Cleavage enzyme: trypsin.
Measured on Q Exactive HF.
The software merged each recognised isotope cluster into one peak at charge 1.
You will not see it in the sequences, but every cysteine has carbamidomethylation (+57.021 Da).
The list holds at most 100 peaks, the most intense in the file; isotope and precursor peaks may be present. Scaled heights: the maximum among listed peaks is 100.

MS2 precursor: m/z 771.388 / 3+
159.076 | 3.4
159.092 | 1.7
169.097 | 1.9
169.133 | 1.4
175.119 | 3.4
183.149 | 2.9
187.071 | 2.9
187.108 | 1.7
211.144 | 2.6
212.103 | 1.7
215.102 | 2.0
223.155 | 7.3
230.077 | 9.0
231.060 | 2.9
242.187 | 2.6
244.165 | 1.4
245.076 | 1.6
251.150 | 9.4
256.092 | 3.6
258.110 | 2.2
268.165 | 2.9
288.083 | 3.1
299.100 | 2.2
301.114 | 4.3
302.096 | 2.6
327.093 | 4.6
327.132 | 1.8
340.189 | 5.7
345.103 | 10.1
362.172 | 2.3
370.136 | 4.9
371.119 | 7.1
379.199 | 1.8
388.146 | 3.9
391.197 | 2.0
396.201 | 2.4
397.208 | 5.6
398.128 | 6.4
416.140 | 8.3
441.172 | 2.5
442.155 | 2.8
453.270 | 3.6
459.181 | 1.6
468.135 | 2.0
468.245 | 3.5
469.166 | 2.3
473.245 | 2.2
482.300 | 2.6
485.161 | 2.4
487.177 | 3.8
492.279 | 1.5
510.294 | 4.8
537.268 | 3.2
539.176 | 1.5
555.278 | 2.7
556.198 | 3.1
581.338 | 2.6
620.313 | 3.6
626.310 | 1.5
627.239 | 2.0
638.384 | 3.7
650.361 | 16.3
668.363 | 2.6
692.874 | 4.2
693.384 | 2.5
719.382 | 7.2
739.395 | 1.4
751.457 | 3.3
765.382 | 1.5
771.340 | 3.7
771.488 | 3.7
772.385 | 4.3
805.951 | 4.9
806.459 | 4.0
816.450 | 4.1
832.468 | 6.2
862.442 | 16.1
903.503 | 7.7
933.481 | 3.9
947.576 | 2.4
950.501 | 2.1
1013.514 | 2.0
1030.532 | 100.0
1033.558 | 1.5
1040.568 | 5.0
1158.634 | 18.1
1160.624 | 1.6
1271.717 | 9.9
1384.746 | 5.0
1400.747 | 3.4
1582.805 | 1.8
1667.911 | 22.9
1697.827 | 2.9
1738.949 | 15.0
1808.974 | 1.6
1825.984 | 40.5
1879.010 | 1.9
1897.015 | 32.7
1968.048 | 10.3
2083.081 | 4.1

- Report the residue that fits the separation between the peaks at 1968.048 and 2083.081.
  The gap equals 115.033 and corresponds to aspartate (D), which has a residue mass of 115.027.

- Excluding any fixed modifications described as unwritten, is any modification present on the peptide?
  Nope.

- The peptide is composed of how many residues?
  It contains 23 residues.

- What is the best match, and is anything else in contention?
  GGDDAASAGPLELKPAPDFLQSR
Estimated confidence: high

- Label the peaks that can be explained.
  int(AS)	159.08
int(PA)	169.10
y1	175.12
int(PL-28)	183.15
int(DA)	187.07
int(PL)	211.14
b3	230.08
int(DD)	231.06
int(LK)	242.19
int(DAA)	258.11
int(GPL)	268.17
int(GDD)	288.08
int(DDA)	302.10
b4-18	327.09
int(PLE)	340.19
b4	345.10
a5	388.15
int(GPLE)	397.21
b5-18	398.13
b5	416.14
int(PLEL)	453.27
a6	459.18
b6-18	469.17
b6	487.18
b7-18	556.20
b8-18	627.24
y5	650.36
y6	765.38
y14^2+	805.95
y14^2+ M+1	806.46
y7	862.44
y8	933.48
y9-17	1013.51
y9	1030.53
y10	1158.63
y11	1271.72
y12	1400.75
y15	1667.91
y16	1738.95
y17-17	1808.97
y17	1825.98
y18-18	1879.01
y18	1897.02
y19	1968.05
y20	2083.08

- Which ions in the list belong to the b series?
  b3, b4, b5 and b6.

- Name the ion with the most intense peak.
  The peak at m/z 1030.532 is y9: the last 9 residues (PAPDFLQSR), charge 1+.